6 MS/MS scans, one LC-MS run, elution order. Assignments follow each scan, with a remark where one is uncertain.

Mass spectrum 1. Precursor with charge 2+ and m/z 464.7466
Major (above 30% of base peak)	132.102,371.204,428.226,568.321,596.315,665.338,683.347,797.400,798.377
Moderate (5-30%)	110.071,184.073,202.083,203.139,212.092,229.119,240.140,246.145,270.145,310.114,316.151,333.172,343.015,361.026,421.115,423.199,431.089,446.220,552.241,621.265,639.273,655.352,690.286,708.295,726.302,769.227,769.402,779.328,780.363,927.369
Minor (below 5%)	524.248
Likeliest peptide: RVDGPASNL
Est. probability: 99%
Assignments: y1 132.10, SN-H2O internal 184.07, SN internal 202.08, y2-NH3 229.12, y2 246.15, y3-NH3 316.15, b3 371.20, b4 428.23, a6 568.32, b6 596.32, a7 655.35, b7-H2O 665.34, b7 683.35, b8-NH3 780.36

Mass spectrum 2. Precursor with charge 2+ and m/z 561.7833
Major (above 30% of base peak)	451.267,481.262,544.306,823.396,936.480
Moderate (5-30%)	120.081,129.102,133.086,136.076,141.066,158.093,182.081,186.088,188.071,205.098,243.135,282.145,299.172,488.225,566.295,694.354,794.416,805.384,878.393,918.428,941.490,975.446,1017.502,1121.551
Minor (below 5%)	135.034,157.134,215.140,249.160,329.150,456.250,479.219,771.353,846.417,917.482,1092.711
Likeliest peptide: WLQEIDRY
Est. probability: 75%
Assignments: immonium Y 136.08, y1 182.08, y4 566.30, y6-H2O 805.38, y6 823.40, y7 936.48, b7 941.49

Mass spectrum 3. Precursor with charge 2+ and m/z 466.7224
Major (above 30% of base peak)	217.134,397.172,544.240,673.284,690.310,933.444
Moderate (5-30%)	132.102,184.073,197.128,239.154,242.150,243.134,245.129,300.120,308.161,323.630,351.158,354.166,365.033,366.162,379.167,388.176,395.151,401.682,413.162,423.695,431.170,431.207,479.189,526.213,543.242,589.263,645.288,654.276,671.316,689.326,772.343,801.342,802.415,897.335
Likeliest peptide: FPPSDEQL
Est. probability: 75%
Assignments: y1 132.10, a2 217.13, y2-H2O 242.15, y2-NH3 243.13, b2 245.13, PSD internal 300.12, PPSD internal 397.17, PPSDE internal 526.21, b5 544.24, a6 645.29, PPSDEQ internal 654.28, b6 673.28, b7 801.34

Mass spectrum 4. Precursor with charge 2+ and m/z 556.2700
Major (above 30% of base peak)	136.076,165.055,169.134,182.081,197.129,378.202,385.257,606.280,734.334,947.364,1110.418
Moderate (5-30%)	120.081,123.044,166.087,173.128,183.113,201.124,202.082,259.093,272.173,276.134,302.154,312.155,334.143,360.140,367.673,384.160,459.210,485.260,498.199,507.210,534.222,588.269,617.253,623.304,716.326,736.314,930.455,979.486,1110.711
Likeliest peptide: VTEEFQPVY
Est. probability: 99%
Assignments: immonium F 120.08, immonium Y 136.08, PV-CO internal 169.13, a2 173.13, y1 182.08, b2-H2O 183.11, PV internal 197.13, b2 201.12, EE internal 259.09, FQ internal 276.13, b3-H2O 312.16, TEE internal 360.14, y3 378.20, b4 459.21, TEEF internal 507.21, EEFQ internal 534.22, b5-H2O 588.27, b5 606.28, b6-H2O 716.33, b6 734.33, b8 930.46

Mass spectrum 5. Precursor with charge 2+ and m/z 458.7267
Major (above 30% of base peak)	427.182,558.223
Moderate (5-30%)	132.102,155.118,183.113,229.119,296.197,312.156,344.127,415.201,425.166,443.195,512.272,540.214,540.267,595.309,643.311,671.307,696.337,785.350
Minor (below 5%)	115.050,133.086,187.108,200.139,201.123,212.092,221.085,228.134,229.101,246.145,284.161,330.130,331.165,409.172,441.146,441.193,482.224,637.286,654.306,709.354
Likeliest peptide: MPDVDLNL
Est. probability: 95%
Assignments: y1 132.10, y2-H2O 228.13, b2 229.10, y2-NH3 229.12, y2 246.15, PDV internal 312.16, DVD internal 330.13, b3 344.13, a4 415.20, PDVD internal 427.18, b4 443.20, b5-H2O 540.21, PDVDL internal 540.27, b5 558.22, a6 643.31, PDVDLN internal 654.31, b6 671.31, b7 785.35

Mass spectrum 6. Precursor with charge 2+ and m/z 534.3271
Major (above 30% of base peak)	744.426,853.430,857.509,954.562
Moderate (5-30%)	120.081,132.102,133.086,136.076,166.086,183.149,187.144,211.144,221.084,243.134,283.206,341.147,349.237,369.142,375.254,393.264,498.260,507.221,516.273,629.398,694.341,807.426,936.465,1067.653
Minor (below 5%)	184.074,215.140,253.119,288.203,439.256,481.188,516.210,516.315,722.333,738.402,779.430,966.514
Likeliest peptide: IPIDLLDRL
Est. probability: 99%
Assignments: y1 132.10, a2 183.15, b2 211.14, y2 288.20, b4 439.26, y4 516.32, y5 629.40, y6 744.43, y7 857.51, y8 954.56, precursor 1067.65

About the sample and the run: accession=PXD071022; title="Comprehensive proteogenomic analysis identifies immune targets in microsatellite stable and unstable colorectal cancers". The sample is from Homo sapiens. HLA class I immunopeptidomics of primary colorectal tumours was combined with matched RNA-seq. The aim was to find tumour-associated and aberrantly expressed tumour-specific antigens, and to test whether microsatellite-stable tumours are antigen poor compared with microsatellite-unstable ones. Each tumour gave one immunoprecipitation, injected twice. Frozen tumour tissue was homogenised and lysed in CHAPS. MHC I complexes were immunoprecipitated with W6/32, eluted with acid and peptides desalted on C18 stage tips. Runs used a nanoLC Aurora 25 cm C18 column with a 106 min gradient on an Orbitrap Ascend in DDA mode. Experimental condition: material: primary tumor tissue (rectum); clinical group: rectum adenocarcinoma; extract: HLA class I peptides (W6/32 immunoprecipitation). The experiment did not involve protease digestion of the sample. The instrument was Orbitrap Ascend.